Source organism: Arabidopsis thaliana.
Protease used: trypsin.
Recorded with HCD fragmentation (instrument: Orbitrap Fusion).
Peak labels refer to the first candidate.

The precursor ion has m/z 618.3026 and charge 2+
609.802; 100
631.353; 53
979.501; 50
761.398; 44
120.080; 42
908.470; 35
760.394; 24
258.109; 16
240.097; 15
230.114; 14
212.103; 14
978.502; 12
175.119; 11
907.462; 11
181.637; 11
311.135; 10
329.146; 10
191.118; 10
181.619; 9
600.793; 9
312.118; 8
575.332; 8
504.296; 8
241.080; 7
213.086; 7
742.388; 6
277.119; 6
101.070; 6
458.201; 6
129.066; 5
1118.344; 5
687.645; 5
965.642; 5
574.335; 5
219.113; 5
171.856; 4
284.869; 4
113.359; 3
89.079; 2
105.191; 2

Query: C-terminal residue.
Arginine, i.e. R.

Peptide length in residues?
The peptide has 11 residues.

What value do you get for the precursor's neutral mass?
Subtract 1.00728 from the m/z and multiply the result by 2: 1234.591 Da.

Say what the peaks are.
y1 +R at 175.119, y5 at 574.335, y6 +G at 631.353, y7 +E at 760.394, y8 +F at 907.462, y9 +A at 978.502, b2 +QE at 258.109, b3 +A at 329.146, y7-H2O at 742.388, b2-H2O at 240.097, b2-NH3 at 241.080, b3-H2O at 311.135, b3-NH3 at 312.118, b4-H2O at 458.201, a1 at 101.070, a2 at 230.114, int(GA) at 129.066, int(AF-CO) at 191.118, int(AF) at 219.113, int(FE) at 277.119, F immonium at 120.080

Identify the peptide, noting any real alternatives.
QEAFEGASQLR (prob. 99%)

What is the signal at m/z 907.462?
The peak at m/z 907.462 is the ion y8, which here means the last 8 residues (FEGASQLR), charge 1+.